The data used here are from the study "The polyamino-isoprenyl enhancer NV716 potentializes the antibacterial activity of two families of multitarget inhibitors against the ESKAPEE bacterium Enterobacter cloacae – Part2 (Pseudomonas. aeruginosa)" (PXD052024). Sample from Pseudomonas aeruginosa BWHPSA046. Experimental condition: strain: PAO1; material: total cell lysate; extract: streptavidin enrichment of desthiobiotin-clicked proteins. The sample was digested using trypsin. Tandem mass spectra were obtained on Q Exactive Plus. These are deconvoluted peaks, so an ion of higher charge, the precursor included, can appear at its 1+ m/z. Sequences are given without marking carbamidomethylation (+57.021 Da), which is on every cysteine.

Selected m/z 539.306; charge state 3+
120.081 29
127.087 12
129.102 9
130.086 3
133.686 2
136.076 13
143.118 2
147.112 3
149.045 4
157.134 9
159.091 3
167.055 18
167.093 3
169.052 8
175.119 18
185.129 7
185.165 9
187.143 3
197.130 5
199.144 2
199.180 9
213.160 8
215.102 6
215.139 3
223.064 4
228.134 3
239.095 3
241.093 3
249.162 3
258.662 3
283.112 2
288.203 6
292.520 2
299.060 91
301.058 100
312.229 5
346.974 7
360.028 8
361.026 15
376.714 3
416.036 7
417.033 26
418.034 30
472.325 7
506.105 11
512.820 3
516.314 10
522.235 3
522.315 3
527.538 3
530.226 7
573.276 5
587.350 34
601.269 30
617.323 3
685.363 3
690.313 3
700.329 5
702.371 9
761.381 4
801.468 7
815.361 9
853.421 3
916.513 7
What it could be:
* LVVVADFAVDAPK[Carbamyl]TK	0.40
Annotation:
120.081 29 immonium F
127.087 12 unassigned
129.102 9 y1-H2O
130.086 3 y1-NH3
133.686 2 unassigned
136.076 13 unassigned
143.118 2 unassigned
147.112 3 y1
149.045 4 unassigned
157.134 9 unassigned
159.091 3 unassigned
167.055 18 unassigned
167.093 3 unassigned
169.052 8 unassigned
175.119 18 unassigned
185.129 7 unassigned
185.165 9 a2
187.143 3 unassigned
197.130 5 unassigned
199.144 2 unassigned
199.180 9 unassigned
213.160 8 b2
215.102 6 unassigned
215.139 3 unassigned
223.064 4 unassigned
228.134 3 unassigned
239.095 3 unassigned
241.093 3 unassigned
249.162 3 unassigned
258.662 3 y4++
283.112 2 unassigned
288.203 6 unassigned
292.520 2 unassigned
299.060 91 unassigned
301.058 100 unassigned
312.229 5 b3
346.974 7 unassigned
360.028 8 unassigned
361.026 15 unassigned
376.714 3 unassigned
416.036 7 unassigned
417.033 26 unassigned
418.034 30 unassigned
472.325 7 unassigned
506.105 11 unassigned
512.820 3 unassigned
516.314 10 y4
522.235 3 unassigned
522.315 3 unassigned
527.538 3 unassigned
530.226 7 unassigned
573.276 5 unassigned
587.350 34 y5
601.269 30 unassigned
617.323 3 unassigned
685.363 3 y6-NH3
690.313 3 unassigned
700.329 5 unassigned
702.371 9 y6
761.381 4 unassigned
801.468 7 unassigned
815.361 9 unassigned
853.421 3 unassigned
916.513 7 unassigned